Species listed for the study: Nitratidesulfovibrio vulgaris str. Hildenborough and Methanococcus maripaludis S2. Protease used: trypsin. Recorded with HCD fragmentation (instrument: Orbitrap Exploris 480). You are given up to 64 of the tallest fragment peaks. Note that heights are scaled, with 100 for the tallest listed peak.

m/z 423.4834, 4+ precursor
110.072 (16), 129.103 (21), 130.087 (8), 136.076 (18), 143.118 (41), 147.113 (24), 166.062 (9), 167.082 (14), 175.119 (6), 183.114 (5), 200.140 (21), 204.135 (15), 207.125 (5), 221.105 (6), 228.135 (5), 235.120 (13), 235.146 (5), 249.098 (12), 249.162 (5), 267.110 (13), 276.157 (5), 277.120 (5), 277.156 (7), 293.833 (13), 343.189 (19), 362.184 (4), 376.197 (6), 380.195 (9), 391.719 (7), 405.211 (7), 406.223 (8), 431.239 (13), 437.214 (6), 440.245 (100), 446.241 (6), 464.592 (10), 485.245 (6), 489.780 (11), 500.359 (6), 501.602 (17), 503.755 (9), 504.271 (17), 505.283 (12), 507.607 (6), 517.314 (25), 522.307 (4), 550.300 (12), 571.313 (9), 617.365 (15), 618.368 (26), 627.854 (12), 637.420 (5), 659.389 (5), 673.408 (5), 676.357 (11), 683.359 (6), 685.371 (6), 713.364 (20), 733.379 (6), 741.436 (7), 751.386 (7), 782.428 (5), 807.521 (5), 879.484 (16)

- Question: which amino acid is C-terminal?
  It is lysine (K).

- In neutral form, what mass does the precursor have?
  1689.904 Da, from (m/z − 1.00728) × 4.

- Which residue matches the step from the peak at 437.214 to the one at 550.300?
  The gap amounts to 113.086; the matching residue is leucine or isoleucine (L/I) at residue mass 113.084.

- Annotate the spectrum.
  y1+ +K = 147.11, y2+ +G = 204.14, y6+ = 683.36, y7+ +V = 782.43, y7++ = 391.72, y8+ +P = 879.48, y8++ = 440.25, y8+++ = 293.83, y9++ +V = 489.78, y10++ +Y = 571.31, y11++ +L = 627.85, y12+++ +H = 464.59, y13+++ +E = 507.61, b4+ = 437.21, b5+ +L = 550.30, b6+ +Y = 713.36, y1-H2O+ = 129.10, y1-NH3+ = 130.09, y8-H2O++ = 431.24, b8-H2O++ = 446.24, a2+ = 143.12, a5+ = 522.31, a6+ = 685.37, internal-EH-H2O = 249.10, internal-LY-CO = 249.16, internal-EH = 267.11, internal-LY = 277.16, internal-IEH-H2O = 362.18, internal-IEH = 380.20, internal-PVRHGE = 676.36, immonium H = 110.07, immonium Y = 136.08

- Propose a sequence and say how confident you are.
  1. GIEHLYVPVRHGEGK (very high, 99%)

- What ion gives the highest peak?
  m/z 440.245, ion y8++, the last 8 residues (PVRHGEGK), charge 2+.

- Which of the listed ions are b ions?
  b4, b5 and b6.